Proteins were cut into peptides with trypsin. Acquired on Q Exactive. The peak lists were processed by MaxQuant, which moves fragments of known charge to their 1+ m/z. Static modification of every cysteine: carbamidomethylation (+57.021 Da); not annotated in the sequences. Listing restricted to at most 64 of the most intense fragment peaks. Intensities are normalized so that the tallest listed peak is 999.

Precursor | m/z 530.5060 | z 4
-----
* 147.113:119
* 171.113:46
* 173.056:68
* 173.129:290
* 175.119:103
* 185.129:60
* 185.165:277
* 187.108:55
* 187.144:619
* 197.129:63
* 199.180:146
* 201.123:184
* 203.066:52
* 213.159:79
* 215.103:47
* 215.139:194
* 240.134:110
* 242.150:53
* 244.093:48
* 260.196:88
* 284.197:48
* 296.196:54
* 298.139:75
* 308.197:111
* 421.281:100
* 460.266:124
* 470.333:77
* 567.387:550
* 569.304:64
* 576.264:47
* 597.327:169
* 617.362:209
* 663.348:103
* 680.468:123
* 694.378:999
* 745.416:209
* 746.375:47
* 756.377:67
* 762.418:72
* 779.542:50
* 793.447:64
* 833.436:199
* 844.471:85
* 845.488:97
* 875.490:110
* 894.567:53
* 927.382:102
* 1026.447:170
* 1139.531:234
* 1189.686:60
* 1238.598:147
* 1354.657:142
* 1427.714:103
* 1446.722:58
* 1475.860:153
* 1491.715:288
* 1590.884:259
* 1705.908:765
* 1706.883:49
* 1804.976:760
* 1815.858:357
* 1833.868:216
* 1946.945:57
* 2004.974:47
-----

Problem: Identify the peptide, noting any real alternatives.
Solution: DGLENVHGEEVM[Oxidation]VPHWVR, probability 0.99

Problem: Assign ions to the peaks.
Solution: y(5) (694.378) | y(15)-H2O (1815.858) | y(12) (1491.715) | y(15) (1833.868) | y(4) (597.327) | y(11) (1354.657) | y(3) (460.266) | y(1) (175.119) | y(12)-CH4SO (1427.714) | b(2) (173.056) | y(6) (793.447) | y(16) (1946.945)

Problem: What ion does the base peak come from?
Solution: Peak at m/z 694.378, assigned y(5): the last 5 residues (PHWVR), charge 1+.

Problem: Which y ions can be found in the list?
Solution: y1, y3, y4, y5, y6, y11, y12, y15 and y16.

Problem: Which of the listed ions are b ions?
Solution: b2.

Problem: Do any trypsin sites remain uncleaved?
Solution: None were missed.